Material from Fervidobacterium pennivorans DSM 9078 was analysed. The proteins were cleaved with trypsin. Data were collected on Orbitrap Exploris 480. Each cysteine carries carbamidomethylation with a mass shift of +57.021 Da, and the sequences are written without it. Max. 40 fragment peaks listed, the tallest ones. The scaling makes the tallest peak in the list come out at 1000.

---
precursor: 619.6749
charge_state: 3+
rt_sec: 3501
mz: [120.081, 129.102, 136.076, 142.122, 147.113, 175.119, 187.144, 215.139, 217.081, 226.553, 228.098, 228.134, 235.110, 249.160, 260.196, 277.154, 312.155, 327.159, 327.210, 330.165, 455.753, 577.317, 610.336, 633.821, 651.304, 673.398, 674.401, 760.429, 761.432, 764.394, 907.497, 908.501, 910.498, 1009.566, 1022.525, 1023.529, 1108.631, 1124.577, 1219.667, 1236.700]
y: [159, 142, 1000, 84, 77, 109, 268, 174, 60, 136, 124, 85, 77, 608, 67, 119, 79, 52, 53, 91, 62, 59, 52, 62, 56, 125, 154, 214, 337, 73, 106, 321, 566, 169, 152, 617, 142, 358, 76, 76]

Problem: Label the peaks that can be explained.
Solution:
147.113: y1
260.196: y2
577.317: y5
910.498: y8
455.753: y8++
1009.566: y9
1108.631: y10
1236.700: y11
277.154: b2
129.102: y1-H2O
1219.667: y11-NH3
610.336: y11-NH3++
249.160: a2
217.081: internal-SE
228.134: internal-VQ
651.304: internal-PHVTSE
136.076: imm. Y

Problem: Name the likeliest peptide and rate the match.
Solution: YLGSTVQVVPHVTSEIK
P(correct): 0.99
Apparently also in the isolation window: ITDFSGNTLIR/2 at m/z 618.83, with y1 175.119, b2 215.139, b3 330.165, y6 673.398, y7 760.429, y8 907.497, y9 1022.525